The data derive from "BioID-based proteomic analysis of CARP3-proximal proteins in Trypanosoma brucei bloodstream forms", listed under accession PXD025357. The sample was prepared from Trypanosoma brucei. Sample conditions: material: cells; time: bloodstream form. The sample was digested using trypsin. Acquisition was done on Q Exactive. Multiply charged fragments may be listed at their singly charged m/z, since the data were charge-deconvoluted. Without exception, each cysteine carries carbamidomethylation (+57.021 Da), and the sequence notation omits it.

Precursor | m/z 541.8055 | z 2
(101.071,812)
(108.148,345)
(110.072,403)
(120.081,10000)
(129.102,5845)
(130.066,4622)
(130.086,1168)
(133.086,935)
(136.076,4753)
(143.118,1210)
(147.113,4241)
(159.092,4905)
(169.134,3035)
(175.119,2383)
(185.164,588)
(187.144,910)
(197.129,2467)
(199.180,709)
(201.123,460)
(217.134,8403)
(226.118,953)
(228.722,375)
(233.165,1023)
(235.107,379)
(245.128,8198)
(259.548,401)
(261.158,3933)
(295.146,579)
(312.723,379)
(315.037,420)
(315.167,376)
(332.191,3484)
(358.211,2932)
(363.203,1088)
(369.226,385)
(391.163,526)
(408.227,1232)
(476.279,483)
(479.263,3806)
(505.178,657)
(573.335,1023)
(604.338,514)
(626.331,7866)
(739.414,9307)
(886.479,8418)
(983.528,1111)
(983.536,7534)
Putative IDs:
1. VPFLFFANK - 99%
Mods: none
Molecular formula: C56H79N11O11
Calculated monoisotopic mass: 1081.5961 Da
Mass error: +0.4 ppm
Matched intensity: 74%
Bond coverage: 8 of 8
Source protein: ADP-ribosylation factor-like protein 6 (Tb08.5H5.790, Q57UH8)
Position in protein: 118-126
Organism: Trypanosoma brucei
Residues whose order the peaks leave open: none
Peak labels:
120.081: immonium F
129.102: y1-H2O
130.086: y1-NH3
147.113: y1
169.134: a2
197.129: b2
217.134: int PF-CO
245.128: int PF
261.158: y2
295.146: int FF
315.167: y3-NH3
332.191: y3
358.211: int PFL
408.227: int FLF
479.263: y4
626.331: y5
739.414: y6
886.479: y7
983.536: y8